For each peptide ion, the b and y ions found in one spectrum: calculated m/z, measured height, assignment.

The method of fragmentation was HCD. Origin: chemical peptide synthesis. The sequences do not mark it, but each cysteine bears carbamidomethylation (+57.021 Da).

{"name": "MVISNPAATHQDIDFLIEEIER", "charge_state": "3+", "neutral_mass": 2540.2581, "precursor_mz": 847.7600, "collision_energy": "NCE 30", "mz": [175.119, 231.116, 304.162, 344.200, 417.246, 431.232, 545.275, 546.288, 675.331, 788.415, 828.915, 879.439, 901.499, 914.957, 950.476, 999.002, 1048.567, 1056.024, 1099.540, 1156.082, 1163.594, 1205.616, 1276.678, 1391.705, 1519.764, 1656.823, 1757.870], "intensity": [9, 77, 4, 17, 6, 4, 2, 11, 26, 26, 15, 8, 11, 7, 8, 100, 15, 20, 62, 67, 12, 8, 6, 10, 9, 7, 3], "ann": ["y1", "b2", "y2", "b3", "y3", "b4", "b5", "y4", "y5", "y6", "y13++", "y14++", "y7", "y15++", "y16++", "y17++", "y8", "y18++", "y19++", "y20++", "y9", "y21++", "y10", "y11", "y12", "y13", "y14"]}

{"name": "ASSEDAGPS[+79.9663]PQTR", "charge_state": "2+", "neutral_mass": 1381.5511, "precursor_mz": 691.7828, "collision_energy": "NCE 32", "mz": [159.076, 175.119, 246.108, 276.167, 375.151, 383.168, 404.225, 411.679, 447.197, 490.178, 501.278, 561.215, 618.237, 765.329, 822.351, 893.388, 1008.415, 1137.457, 1224.489], "intensity": [15, 14, 4, 10, 6, 17, 3, 16, 4, 18, 85, 4, 7, 37, 100, 46, 38, 5, 9], "ann": ["b2", "y1", "b3", "y2", "b4", "y6++", "y3", "y7++", "y8++", "b5", "y4", "b6", "b7", "y6", "y7", "y8", "y9", "y10", "y11"]}

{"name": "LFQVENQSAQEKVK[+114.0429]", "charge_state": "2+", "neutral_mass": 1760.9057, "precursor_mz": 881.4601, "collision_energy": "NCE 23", "mz": [261.160, 360.224, 389.218, 488.319, 617.362, 687.355, 731.372, 745.420, 751.386, 816.457, 824.918, 859.431, 903.489, 946.463, 1017.500, 1031.548, 1145.591, 1274.634, 1373.702, 1402.696, 1501.765], "intensity": [100, 34, 79, 33, 40, 7, 11, 26, 58, 33, 40, 21, 57, 11, 10, 23, 62, 74, 37, 9, 46], "ann": ["b2", "y2", "b3", "y3", "y4", "y11++", "b6", "y5", "y12++", "y6", "y13++", "b7", "y7", "b8", "b9", "y8", "y9", "y10", "y11", "b12", "y12"]}

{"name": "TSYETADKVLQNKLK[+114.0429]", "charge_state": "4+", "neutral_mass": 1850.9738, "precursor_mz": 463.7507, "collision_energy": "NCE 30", "mz": [189.087, 261.156, 352.150, 374.240, 481.193, 502.335, 542.846, 555.305, 600.359, 616.378, 635.878, 686.401, 744.436, 750.923, 857.520, 896.400, 956.589, 995.468, 1108.552], "intensity": [84, 41, 5, 26, 9, 16, 13, 3, 19, 28, 28, 100, 17, 63, 29, 3, 11, 5, 2], "ann": ["b2", "y1", "b3", "y2", "b4", "y3", "y8++", "y13+++", "y9++", "y4", "y10++", "y11++", "y5", "y12++", "y6", "b8", "y7", "b9", "b10"]}

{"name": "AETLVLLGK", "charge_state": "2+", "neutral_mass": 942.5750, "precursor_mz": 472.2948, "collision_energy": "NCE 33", "mz": [147.113, 201.087, 204.134, 302.135, 317.218, 321.731, 415.219, 430.302, 514.287, 529.371, 642.455, 743.503, 872.545], "intensity": [30, 91, 63, 25, 78, 3, 3, 81, 2, 90, 44, 100, 6], "ann": ["y1", "b2", "y2", "b3", "y3", "y6++", "b4", "y4", "b5", "y5", "y6", "y7", "y8"]}

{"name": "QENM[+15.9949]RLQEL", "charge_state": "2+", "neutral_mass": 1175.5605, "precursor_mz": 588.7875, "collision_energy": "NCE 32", "mz": [132.102, 258.108, 261.145, 389.203, 394.690, 458.719, 523.240, 658.388, 675.288, 788.372, 805.424, 916.431, 919.467, 1045.473, 1048.509], "intensity": [89, 60, 19, 11, 42, 17, 62, 45, 17, 47, 23, 38, 100, 8, 26], "ann": ["y1", "b2", "y2", "y3", "b6++", "b7++", "b8++", "y5", "b5", "b6", "y6", "b7", "y7", "b8", "y8"]}

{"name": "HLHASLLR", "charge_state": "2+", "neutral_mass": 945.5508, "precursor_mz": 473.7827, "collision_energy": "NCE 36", "mz": [175.119, 251.150, 288.203, 348.711, 401.287, 405.253, 488.319, 559.356, 696.415, 809.499], "intensity": [52, 66, 5, 24, 2, 2, 18, 52, 100, 28], "ann": ["y1", "b2", "y2", "y6++", "y3", "y7++", "y4", "y5", "y6", "y7"]}

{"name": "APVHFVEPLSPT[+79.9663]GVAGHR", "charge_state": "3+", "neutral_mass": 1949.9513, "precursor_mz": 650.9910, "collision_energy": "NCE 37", "mz": [169.097, 175.119, 220.622, 268.166, 270.156, 298.667, 312.178, 369.199, 390.706, 405.224, 437.700, 439.232, 440.236, 539.305, 552.293, 596.326, 651.361, 780.404, 874.393, 877.457, 990.541, 1077.573], "intensity": [12, 33, 3, 4, 4, 4, 12, 29, 11, 27, 12, 34, 83, 18, 40, 65, 58, 100, 6, 11, 13, 18], "ann": ["b2", "y1", "y4++", "b3", "y5++", "y6++", "y2", "y3", "b7++", "b4", "y8++", "b8++", "y4", "y5", "b5", "y6", "b6", "b7", "y8", "b8", "b9", "b10"]}

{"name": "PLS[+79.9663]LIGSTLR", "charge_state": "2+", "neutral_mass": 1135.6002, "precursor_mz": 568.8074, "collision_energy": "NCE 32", "mz": [175.119, 211.144, 288.203, 323.698, 378.142, 389.251, 476.283, 491.227, 533.304, 604.311, 646.388, 759.472, 926.471, 1039.555], "intensity": [11, 30, 2, 2, 20, 3, 9, 2, 100, 4, 69, 27, 24, 3], "ann": ["y1", "b2", "y2", "y6++", "b3", "y3", "y4", "b4", "y5", "b5", "y6", "y7", "y8", "y9"]}

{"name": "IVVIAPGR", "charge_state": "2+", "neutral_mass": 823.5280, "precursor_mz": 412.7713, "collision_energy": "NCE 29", "mz": [175.119, 213.160, 312.228, 329.193, 400.230, 513.314, 612.383, 711.451], "intensity": [6, 48, 7, 14, 40, 52, 100, 10], "ann": ["y1", "b2", "b3", "y3", "y4", "y5", "y6", "y7"]}